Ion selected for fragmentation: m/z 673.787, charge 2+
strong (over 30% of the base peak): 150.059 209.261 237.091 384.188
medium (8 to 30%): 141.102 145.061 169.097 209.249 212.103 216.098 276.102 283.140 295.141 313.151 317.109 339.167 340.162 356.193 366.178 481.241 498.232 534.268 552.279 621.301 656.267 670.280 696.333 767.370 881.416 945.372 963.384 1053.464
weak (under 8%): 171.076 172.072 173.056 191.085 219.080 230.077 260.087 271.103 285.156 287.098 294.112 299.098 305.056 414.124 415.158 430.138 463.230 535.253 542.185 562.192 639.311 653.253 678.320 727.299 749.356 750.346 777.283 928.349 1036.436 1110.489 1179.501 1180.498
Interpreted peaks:
- 150.059: y1
- 237.091: y2
- 294.112: y3
- 963.384: y11
- 169.097: b2
- 283.140: b3
- 384.188: b4
- 481.241: b5
- 552.279: b6
- 639.311: b7
- 696.333: b8
- 767.370: b9
- 881.416: b10
- 1053.464: b12
- 1110.489: b13
- 219.080: y2-H2O
- 276.102: y3-H2O
- 562.192: y6-H2O
- 777.283: y9-H2O
- 945.372: y11-H2O
- 366.178: b4-H2O
- 463.230: b5-H2O
- 534.268: b6-H2O
- 535.253: b6-NH3
- 621.301: b7-H2O
- 678.320: b8-H2O
- 749.356: b9-H2O
- 750.346: b9-NH3
- 1036.436: b12-NH3
- 1179.501: b14-H2O
- 1180.498: b14-NH3
- 141.102: a2
- 356.193: a4
- 145.061: internal-SG
- 172.072: internal-NG
- 173.056: internal-GD
- 212.103: internal-PN
- 216.098: internal-NT
- 230.077: internal-GDG
- 260.087: internal-DGS
- 287.098: internal-NGD
- 295.141: internal-PNT-H2O
- 313.151: internal-PNT
- 317.109: internal-GDGS
- 498.232: internal-PASGAN
Likeliest peptide: APNTPASGANGDGSM
Conf.: 0.98
Not ruled out: nothing close
Formula: C52H83N17O23S; Monoisotopic mass: 1345.5568 Da; Bond coverage: 12 of 14; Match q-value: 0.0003; Neutral mass: 1345.559 Da; Cleavage: one end was not made by the enzyme

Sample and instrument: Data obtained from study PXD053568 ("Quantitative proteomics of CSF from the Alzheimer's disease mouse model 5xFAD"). Sample organism: Mus musculus. Peptides were generated by digestion with trypsin. Setup: Q Exactive HF, HCD.